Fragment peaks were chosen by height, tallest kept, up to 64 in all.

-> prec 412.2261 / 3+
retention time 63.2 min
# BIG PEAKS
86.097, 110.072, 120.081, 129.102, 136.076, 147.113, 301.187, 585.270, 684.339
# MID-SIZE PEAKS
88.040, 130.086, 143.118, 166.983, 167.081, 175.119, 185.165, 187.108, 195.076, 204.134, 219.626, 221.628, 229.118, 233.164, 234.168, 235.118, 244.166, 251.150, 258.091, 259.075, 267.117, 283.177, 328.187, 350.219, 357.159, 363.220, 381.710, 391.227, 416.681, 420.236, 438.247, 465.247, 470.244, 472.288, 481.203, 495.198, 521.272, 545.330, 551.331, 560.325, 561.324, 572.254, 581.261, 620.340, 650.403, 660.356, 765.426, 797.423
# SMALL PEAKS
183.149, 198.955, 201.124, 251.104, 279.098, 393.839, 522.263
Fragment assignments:
y1+ +K 147.11
y2+ +G 204.13
y3+ +P 301.19
y4+ +H 438.25
y4++ 219.63
y5+ +L 551.33
y6+ +V 650.40
b5+ 585.27
b6+ +V 684.34
b7+ +L 797.42
y1-H2O+ 129.10
y1-NH3+ 130.09
y2-NH3+ 187.11
y3-H2O+ 283.18
y4-H2O+ 420.24
b2-H2O+ 258.09
b2-NH3+ 259.08
b3-H2O+ 357.16
b4-H2O+ 470.24
b5-CH4SO+ 521.27
b6-CH4SO+ 620.34
int(HP) 235.12
int(LH) 251.15
int(VLH) 350.22
immonium L/I 86.10
immonium H 110.07
Best hit: QM[Oxidation]VID[Dehydrated]VLHPGK
Estimated probability: 35%
Measured neutral mass: 1233.656 Da

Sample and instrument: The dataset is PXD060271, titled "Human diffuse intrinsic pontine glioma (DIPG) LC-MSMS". The sample originates from Homo sapiens. Proteins were cut into peptides with trypsin. Which instrument and fragmentation? Q Exactive HF and HCD.